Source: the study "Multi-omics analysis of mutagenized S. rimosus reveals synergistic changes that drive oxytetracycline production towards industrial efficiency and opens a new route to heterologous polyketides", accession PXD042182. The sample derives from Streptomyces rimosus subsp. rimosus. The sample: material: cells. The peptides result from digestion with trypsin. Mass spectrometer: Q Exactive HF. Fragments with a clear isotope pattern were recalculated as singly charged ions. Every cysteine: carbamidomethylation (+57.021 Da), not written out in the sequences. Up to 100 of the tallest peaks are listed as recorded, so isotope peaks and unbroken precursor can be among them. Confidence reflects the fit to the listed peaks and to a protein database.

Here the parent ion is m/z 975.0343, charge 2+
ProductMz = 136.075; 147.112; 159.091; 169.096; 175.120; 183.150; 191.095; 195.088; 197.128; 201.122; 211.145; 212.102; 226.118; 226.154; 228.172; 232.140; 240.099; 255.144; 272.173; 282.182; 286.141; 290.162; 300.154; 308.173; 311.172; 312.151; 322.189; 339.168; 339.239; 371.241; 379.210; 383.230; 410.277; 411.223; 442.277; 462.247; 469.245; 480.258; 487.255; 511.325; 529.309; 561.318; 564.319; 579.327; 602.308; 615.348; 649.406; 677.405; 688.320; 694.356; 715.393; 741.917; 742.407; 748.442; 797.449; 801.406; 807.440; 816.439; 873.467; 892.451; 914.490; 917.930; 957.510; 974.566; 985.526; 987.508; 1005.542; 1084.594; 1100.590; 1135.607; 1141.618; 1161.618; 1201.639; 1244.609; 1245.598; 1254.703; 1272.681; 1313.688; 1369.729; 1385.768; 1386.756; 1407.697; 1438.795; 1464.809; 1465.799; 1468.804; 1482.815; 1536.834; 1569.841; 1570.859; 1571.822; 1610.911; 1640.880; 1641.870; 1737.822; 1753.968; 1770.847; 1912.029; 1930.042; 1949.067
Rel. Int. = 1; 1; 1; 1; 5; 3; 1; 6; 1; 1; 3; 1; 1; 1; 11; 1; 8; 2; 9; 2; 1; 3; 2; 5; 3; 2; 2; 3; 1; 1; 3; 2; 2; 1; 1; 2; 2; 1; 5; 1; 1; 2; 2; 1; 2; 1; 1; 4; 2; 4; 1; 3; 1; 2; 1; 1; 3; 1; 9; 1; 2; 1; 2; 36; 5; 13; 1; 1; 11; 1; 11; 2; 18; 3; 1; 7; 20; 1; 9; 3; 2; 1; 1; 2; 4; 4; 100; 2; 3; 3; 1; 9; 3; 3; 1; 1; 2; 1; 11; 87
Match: [-17.0265]-QQVKPLATLNGTLCAVPR
Probability: 99%
Could also be: -
Mods: cyclisation to pyroglutamate on the N-terminus | Formula: C85H145N25O25S | Theoretical neutral mass: 1948.0564 Da | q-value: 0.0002 | Source protein: Serine--tRNA ligase (serS, A0ABY3Z2B6) | Location: 362-379 | Observed mass: 1948.054 Da | Residues whose order the peaks leave open: Q1-Q2
Explained peaks: 175.120 = y1 | 183.150 = internal PL-CO | 197.128 = internal VP | 211.145 = internal PL | 212.102 = a2 | 226.154 = internal KP | 228.172 = internal VK | 240.099 = b2 | 255.144 = y2-NH3 | 272.173 = y2 | 282.182 = internal PLA | 311.172 = a3 | 339.168 = b3 | 339.239 = internal KPL | 371.241 = y3 | 383.230 = internal PLAT | 410.277 = internal KPLA | 442.277 = y4 | 564.319 = b5 | 602.308 = y5 | 649.406 = a6 | 677.405 = b6 | 715.393 = y6 | 741.917 = y14^2 | 748.442 = b7 | 797.449 = y15-NH3^2 | 816.439 = y7 | 873.467 = y8 | 987.508 = y9 | 1100.590 = y10 | 1201.639 = y11 | 1272.681 = y12 | 1385.768 = y13 | 1464.809 = y14-H2O | 1465.799 = y14-NH3 | 1482.815 = y14 | 1610.911 = y15 | 1949.067 = precursor